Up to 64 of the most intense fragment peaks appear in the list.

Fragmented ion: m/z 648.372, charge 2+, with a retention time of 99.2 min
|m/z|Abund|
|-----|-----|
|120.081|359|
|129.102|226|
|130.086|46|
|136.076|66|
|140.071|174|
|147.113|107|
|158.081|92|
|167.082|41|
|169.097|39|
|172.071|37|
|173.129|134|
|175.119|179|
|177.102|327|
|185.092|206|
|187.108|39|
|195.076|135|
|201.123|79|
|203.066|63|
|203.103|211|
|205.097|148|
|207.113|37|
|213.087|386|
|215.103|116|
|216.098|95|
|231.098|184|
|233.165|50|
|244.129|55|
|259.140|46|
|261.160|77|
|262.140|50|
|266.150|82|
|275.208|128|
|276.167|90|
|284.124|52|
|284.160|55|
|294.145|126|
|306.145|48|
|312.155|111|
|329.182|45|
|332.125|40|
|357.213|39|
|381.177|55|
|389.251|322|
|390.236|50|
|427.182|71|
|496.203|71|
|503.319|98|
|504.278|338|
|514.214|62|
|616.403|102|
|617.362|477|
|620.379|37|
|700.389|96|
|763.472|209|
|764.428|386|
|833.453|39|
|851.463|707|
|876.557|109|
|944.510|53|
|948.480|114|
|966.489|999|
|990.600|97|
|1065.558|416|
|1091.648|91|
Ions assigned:
mz,ion
120.08,imm F
129.10,y1-18
130.09,y1-17
147.11,y1
177.10,a2
205.10,b2
275.21,y2
306.15,b3
390.24,y3
503.32,y4
616.40,y5
763.47,y6
876.56,y7
990.60,y8
1091.65,y9
Leading candidate: GFTNLFILDKK
Certainty: very strong
Mods: none
Molecular formula: C62H98N14O16
Calculated monoisotopic mass: 1294.7285 Da
Matched intensity: 22%
Bonds covered: 9 of 10
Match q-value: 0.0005
Observed mass: 1294.729 Da
Termini: one end was not made by the enzyme

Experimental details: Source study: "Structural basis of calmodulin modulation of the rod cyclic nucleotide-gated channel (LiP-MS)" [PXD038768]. Material from Bos taurus was analysed. Limited proteolysis coupled to mass spectrometry (LiP-MS) was used to map structural changes in the rod cyclic nucleotide-gated channel when it binds calmodulin, directly in native bovine rod outer segment membranes. Membrane suspensions were incubated with increasing amounts of calmodulin (0-3 ug) and briefly digested with proteinase K (LiP), or mock-treated with water as trypsin-only controls, in quadruplicates. The proteins had been digested by trypsin. Peptides were fragmented with HCD and the spectra were recorded on Orbitrap Exploris 480.